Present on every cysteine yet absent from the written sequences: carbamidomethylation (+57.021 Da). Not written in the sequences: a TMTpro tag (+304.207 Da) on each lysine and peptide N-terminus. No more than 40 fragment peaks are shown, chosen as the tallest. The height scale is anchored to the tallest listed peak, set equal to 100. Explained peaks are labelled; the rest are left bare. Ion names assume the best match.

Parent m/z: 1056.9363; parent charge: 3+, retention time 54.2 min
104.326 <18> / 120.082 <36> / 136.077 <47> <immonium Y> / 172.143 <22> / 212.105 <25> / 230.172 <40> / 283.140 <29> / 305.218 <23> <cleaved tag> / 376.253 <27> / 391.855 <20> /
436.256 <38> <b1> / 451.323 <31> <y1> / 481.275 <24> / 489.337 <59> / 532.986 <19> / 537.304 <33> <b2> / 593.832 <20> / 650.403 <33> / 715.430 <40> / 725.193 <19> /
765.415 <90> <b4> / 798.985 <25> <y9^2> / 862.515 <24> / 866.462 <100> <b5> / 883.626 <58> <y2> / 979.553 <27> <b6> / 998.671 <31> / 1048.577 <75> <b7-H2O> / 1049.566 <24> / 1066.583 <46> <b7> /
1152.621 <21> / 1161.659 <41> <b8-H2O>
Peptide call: MTLDTLSIYETPSMGLLDKK, probability 90%
Formula: C123[13C]21H241N25[15N]6O42S2
Precursor mass error: +7.2 ppm
Source protein: Eukaryotic translation initiation factor 3 subunit B (Eif3b, Q8JZQ9)
Location: 430-449
Protein's organism: Mus musculus
Order not shown by the fragments: L3-D4, I8-T11, P12-D18

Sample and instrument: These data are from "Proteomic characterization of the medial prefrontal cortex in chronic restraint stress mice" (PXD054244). Taxon: Mus musculus. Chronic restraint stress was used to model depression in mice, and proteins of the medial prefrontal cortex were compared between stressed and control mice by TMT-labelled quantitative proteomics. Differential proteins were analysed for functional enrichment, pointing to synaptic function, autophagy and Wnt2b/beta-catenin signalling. Conditions of this sample: material: medial prefrontal cortex. Proteins were digested with trypsin. These spectra were measured on Orbitrap Fusion Lumos.